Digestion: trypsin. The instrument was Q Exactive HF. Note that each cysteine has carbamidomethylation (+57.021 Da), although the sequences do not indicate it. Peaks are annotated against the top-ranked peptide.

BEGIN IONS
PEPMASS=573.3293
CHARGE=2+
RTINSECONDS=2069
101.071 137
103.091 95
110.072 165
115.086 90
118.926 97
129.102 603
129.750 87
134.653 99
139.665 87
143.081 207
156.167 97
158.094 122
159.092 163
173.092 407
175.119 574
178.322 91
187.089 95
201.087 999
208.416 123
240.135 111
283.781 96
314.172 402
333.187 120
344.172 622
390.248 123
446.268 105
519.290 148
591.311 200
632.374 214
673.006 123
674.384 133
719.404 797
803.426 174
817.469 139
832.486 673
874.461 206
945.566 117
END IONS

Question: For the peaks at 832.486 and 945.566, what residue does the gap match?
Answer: The spacing comes out at 113.080. That corresponds to leucine or isoleucine (L/I), residue mass 113.084.

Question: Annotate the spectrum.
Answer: y3 +SRK = 390.248 | y4 +E = 519.290 | y5 +L = 632.374 | y6 +S = 719.404 | y7 +L = 832.486 | y8 +I = 945.566 | b2 +AE = 201.087 | b3 +I = 314.172 | y1-H2O = 129.102 | a2 = 173.092

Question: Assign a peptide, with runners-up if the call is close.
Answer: AEILSLESRK - very strong, 99%
Further peaks fit a co-eluting peptide: AAEAEVELSAR, charge 2, m/z 573.29; its peaks: b2 = 143.081 | y1 = 175.119 | y3 = 333.187 | y6 = 674.384 | y7 = 803.426 | y8 = 874.461